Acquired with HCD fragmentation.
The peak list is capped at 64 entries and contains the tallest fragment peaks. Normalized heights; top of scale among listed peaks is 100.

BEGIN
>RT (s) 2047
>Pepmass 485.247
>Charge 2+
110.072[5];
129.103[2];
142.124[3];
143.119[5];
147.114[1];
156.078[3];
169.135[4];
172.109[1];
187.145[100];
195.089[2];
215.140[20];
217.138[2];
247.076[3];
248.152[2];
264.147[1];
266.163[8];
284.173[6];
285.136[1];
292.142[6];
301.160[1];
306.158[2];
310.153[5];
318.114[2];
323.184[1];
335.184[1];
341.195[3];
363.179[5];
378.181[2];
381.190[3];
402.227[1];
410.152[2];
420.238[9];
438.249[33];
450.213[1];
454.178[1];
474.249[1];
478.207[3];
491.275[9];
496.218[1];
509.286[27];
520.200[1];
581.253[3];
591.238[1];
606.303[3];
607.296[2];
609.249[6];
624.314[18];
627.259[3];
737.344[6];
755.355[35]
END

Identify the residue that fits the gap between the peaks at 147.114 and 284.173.
A gap of 137.059 fits histidine (H), residue mass 137.059.

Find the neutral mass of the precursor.
Neutral mass: 968.479 Da; formula: (m/z − 1.00728) × 2.

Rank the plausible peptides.
TLMDAPGHK, 0.99

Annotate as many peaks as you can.
ion	m/z
y1 +K	147.114
y2 +H	284.173
y3 +G	341.195
y4 +P	438.249
y5 +A	509.286
y6 +D	624.314
y7 +M	755.355
y7++	378.181
b2 +TL	215.140
y1-H2O	129.103
y2-H2O	266.163
y3-H2O	323.184
y4-H2O	420.238
y6-H2O	606.303
y7-H2O	737.344
a2	187.145
internal GH	195.089
internal MD	247.076
internal PGH	292.142
internal MDA	318.114
internal APGH	363.179
imm H	110.072

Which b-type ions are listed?
b2.

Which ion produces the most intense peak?
The signal at m/z 187.145 is annotated a2: the first 2 residues (TL), charge 1+, minus CO.

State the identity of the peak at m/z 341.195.
For m/z 341.195, the assignment is y3: the last 3 residues (GHK), charge 1+.